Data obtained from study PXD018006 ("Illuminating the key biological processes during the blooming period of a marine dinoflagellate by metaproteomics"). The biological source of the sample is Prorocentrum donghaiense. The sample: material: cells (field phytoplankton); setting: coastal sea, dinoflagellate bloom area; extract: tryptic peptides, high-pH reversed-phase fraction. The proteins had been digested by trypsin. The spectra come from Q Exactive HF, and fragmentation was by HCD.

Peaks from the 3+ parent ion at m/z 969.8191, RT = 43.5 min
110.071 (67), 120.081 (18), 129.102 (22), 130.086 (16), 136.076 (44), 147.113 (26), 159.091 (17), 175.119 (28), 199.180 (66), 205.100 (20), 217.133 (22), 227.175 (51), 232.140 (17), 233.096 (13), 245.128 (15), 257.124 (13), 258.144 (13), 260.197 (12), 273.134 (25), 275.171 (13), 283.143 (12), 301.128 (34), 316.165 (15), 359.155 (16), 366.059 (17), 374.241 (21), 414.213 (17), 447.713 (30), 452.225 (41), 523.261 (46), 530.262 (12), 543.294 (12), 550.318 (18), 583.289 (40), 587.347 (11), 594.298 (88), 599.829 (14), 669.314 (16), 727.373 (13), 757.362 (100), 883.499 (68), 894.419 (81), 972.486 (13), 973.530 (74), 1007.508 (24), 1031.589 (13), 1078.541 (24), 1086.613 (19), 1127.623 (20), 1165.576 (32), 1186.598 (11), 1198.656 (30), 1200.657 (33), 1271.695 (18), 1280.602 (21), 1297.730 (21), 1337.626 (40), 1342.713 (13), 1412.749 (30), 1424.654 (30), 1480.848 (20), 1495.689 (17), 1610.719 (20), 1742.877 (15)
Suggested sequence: LLLDSRANPFAVDASGN[+0.9840]SALHYAAGYGR (prob. 99%)
Modifications: deamidation on N17; Molecular formula: C128H195N37O41; Calculated mass: 2906.4311 Da; Explained intensity: 72%; Bonds covered: 19 of 27; Precursor neutral mass: 2906.435 Da; Residues whose order the peaks leave open: L3-N8, P9-F10, G25-Y26
Peak labels: 757.362 -> y7; 594.298 -> y6; 894.419 -> y8; 883.499 -> b8; 110.071 -> imm H; 199.180 -> a2; 227.175 -> b2; 523.261 -> y5; 136.076 -> imm Y; 452.225 -> y4; 583.289 -> y11^2; 1337.626 -> y13; 301.128 -> HY internal; 1165.576 -> y11; 1424.654 -> y14; 447.713 -> y8^2; 1198.656 -> b11; 1412.749 -> b13; 175.119 -> y1; 273.134 -> HY-28 internal; 1007.508 -> y9; 1078.541 -> y10; 217.133 -> PF-28 internal; 1297.730 -> b12; 1280.602 -> y12; 1127.623 -> b10; 1610.719 -> y16; 120.081 -> imm F; 414.213 -> LHY internal; 1495.689 -> y15; 232.140 -> y2; 669.314 -> y13^2; 316.165 -> PFA internal; 245.128 -> PF internal; 1742.877 -> b17; 599.829 -> b11^2; 530.262 -> PFAVD internal